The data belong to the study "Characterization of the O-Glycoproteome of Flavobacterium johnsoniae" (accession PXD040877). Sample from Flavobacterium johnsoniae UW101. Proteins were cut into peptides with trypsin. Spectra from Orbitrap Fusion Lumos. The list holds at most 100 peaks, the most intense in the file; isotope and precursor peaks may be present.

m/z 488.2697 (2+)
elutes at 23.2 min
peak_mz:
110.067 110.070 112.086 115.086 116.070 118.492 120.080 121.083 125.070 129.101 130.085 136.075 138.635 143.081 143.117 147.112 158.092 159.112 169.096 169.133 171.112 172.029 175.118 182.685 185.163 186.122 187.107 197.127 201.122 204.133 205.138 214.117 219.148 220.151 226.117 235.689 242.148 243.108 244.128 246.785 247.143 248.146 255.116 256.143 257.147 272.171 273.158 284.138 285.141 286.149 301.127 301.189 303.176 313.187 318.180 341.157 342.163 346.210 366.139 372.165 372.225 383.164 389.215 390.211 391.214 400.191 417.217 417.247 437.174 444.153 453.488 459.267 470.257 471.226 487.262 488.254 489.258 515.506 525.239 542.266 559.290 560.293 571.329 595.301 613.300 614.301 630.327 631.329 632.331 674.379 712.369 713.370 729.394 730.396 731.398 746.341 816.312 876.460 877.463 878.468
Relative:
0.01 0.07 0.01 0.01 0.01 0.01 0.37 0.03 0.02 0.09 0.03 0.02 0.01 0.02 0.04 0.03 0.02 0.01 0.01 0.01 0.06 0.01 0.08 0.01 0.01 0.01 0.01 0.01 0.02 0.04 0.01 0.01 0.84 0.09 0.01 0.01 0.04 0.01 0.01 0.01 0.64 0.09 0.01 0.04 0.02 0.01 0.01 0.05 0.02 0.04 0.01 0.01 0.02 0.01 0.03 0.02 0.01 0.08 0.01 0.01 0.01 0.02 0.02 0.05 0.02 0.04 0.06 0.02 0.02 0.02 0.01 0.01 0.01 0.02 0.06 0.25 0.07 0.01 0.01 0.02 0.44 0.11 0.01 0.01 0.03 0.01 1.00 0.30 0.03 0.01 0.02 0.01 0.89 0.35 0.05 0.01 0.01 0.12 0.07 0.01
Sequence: VFVAAANQR (near certain)
Chemical formula: C43H70N14O12
Calculated monoisotopic mass: 974.5298 Da
Mass error: -5.0 ppm
Share of listed intensity explained: 82%
Backbone bonds with an ion: 7 of 8
Protein: Holliday junction branch migration complex subunit RuvB (ruvB, A5FJE5)
Position in protein: 43-51
Observed mass: 974.525 Da
Labelled peaks: y1 (175.118); y2 (303.176); y3 (417.217); y5 (559.290); y6 (630.327); y7 (729.394); y8 (876.460); b2 (247.143); b3 (346.210); b4 (417.247); y1-NH3 (158.092); y2-NH3 (286.149); y3-NH3 (400.191); y4-NH3 (471.226); y5-NH3 (542.266); y6-NH3 (613.300); y7-NH3 (712.369); a2 (219.148); internal-AA-CO (115.086); internal-AA (143.081); internal-VA-CO (143.117); internal-VA (171.112); internal-AAA (214.117); internal-VAA (242.148); internal-NQ (243.108); internal-VAAA (313.187); internal-FVA (318.180); internal-FVAA (389.215); R-NH3 immonium (112.086); F immonium (120.080); F immonium isotope (121.083); a2 isotope (220.151); b2 isotope (248.146); y5 isotope (560.293); y6-NH3 isotope (614.301); y6 isotope (631.329); y6 2nd isotope (632.331); y7-NH3 isotope (713.370); y7 isotope (730.396); y7 2nd isotope (731.398); y8 isotope (877.463); y8 2nd isotope (878.468)